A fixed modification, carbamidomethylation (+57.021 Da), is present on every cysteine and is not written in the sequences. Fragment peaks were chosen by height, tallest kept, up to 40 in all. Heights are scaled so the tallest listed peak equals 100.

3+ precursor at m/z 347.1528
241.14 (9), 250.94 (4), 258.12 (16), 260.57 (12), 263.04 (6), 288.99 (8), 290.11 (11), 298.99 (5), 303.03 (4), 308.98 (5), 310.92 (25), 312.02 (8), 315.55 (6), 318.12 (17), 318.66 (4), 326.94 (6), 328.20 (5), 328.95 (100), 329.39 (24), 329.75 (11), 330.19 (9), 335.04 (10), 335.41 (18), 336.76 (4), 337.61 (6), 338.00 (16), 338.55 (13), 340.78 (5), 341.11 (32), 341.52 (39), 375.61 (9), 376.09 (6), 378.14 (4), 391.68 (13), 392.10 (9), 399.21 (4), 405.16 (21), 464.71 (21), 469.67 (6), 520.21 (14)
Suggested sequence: TRFDDDDR
Confidence: very high
PTMs: none; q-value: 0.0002; From protein: Lupus La protein homolog (Ssb, P32067)
Matched peaks: 290.11 y2 | 391.68 y6++ | 469.67 y7++ | 258.12 b2 | 375.61 b6++ | 241.14 b2-NH3 | 260.57 y4++ or b4++ | 318.12 y5++ or b5++ | 405.16 y3 or b3 | 520.21 y4 or b4 | 341.52 precursor-H2O+++

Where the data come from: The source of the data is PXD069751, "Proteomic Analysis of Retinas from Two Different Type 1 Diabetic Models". Organism: Mus musculus. Experimental condition: material: retina. Protease: trypsin. Recorded with CID fragmentation (instrument: Orbitrap Eclipse). Low-resolution MS/MS; allow 0.5 m/z on fragment masses.